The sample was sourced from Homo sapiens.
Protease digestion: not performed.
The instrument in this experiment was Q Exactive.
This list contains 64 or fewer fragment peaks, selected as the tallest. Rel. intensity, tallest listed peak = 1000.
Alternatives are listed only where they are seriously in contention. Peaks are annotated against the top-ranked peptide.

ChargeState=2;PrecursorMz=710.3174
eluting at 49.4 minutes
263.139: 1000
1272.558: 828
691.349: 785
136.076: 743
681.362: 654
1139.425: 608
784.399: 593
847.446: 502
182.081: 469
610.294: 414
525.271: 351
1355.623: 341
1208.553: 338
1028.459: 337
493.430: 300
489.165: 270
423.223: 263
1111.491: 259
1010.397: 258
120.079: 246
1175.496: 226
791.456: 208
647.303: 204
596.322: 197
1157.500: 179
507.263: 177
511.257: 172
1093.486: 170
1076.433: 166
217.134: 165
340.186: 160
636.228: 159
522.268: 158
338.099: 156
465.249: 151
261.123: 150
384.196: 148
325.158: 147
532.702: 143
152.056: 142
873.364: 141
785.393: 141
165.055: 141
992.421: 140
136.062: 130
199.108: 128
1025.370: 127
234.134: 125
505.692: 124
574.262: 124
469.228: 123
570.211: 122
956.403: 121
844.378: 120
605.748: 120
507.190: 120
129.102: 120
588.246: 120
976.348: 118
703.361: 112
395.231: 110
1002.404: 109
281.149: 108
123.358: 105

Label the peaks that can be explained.
263.139,y2 +PF
574.262,y5 +SSH
784.399,y7 +PI
1028.459,y9 +DE
1175.496,y10 +M[Oxidation]
588.246,y10++
1272.558,y11 +P
507.190,b4
636.228,b5 +E
1157.500,b10
469.228,y4-H2O
1208.553,y11-CH4SO
1002.404,b9-H2O
217.134,a2
340.186,int(EPI)
489.165,int(PM[Oxidation]DE)
522.268,int(PISSH)
120.079,Imm-F

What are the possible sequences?
FPM[Oxidation]DEPISSHPF
Est. probability: 99%
Also possible: none

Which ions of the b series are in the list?
b4, b5 and b10.

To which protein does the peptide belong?
Mitogen-activated protein kinase 6 (MAPK6, Q16659), residues 321 to 332.

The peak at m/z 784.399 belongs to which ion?
That's y7 at m/z 784.399, in other words the last 7 residues (PISSHPF), charge 1+.